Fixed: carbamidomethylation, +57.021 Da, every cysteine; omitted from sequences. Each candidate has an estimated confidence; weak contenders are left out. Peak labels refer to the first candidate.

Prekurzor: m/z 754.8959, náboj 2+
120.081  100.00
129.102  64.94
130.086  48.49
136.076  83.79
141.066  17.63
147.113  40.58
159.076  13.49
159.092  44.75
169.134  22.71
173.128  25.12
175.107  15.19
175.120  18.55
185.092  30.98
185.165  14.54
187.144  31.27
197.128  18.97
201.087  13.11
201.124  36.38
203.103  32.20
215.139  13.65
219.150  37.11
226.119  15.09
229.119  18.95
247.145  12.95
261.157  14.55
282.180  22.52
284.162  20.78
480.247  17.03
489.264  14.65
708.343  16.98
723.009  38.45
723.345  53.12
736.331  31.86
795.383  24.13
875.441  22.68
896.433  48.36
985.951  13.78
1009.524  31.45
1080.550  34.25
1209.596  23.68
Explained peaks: [(147.113, "y1"), (480.247, "y4"), (708.343, "y6"), (795.383, "y7"), (896.433, "y8"), (1009.524, "y9"), (1080.550, "y10"), (1209.596, "y11"), (201.124, "b2"), (129.102, "y1-H2O"), (130.086, "y1-NH3"), (282.180, "b3-H2O"), (173.128, "a2"), (120.081, "Imm-F")]
Leading candidate: LSVEALTSLDGEFK
ID confidence: very high
Precursor error: +0.2 ppm | Cleavages seen: 9 of 13 | Protein: creatine kinase (ckma, A0A8C4GJ74) | Protein positions: 157-170 | Precursor neutral mass: 1507.777 Da

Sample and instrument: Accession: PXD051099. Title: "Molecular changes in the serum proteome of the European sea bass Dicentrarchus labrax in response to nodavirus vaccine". Sample source (organism): Dicentrarchus labrax. The sample: material: blood serum. Proteolysis was carried out with trypsin. Which instrument? Orbitrap Exploris 480.